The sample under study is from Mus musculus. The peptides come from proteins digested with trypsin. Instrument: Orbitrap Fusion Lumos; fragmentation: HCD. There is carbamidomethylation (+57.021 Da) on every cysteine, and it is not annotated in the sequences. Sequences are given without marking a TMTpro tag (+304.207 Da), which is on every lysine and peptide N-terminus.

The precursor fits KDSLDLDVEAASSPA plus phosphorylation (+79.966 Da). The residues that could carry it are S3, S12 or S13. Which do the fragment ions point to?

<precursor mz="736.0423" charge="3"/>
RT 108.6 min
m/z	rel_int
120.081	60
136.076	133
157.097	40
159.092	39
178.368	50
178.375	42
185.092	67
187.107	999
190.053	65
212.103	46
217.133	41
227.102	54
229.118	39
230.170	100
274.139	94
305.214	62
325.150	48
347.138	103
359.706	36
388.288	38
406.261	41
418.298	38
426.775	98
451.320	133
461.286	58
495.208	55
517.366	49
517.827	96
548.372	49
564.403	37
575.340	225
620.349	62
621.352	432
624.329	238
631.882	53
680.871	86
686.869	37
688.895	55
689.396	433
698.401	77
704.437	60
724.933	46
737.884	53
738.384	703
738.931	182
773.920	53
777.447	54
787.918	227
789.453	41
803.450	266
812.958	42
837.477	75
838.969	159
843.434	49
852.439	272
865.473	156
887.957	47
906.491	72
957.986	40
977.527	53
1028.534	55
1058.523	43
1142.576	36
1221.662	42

b(5) 2+ at 624.329, b(7) 2+ at 738.384 and b(9) 2+ at 852.439: consistent with S3, not with S12. b(5) 2+ at 624.329, b(7) 2+ at 738.384 and b(9) 2+ at 852.439 can be matched with the modification on S3, but not with it on S13. The site is S3, that is, KDS(ph)LDLDVEAASSPA.

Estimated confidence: 0.99
Fragment ions:
187.107	y(2)
274.139	y(3)
426.775	b(2) 2+
624.329	b(5) 2+
680.871	b(6) 2+
738.384	b(7) 2+
787.918	b(8) 2+
852.439	b(9) 2+
887.957	b(10) 2+
461.286	b(3)-H3PO4 2+
517.827	b(4)-H3PO4 2+
575.340	b(5)-H3PO4 2+
631.882	b(6)-H3PO4 2+
689.396	b(7)-H3PO4 2+
738.931	b(8)-H3PO4 2+
803.450	b(9)-H3PO4 2+
843.434	b(9)-H2O 2+
838.969	b(10)-H3PO4 2+
957.986	b(12)-H2O 2+
157.097	int. SP-CO
185.092	int. SP
229.118	int. LD
305.214	tag ion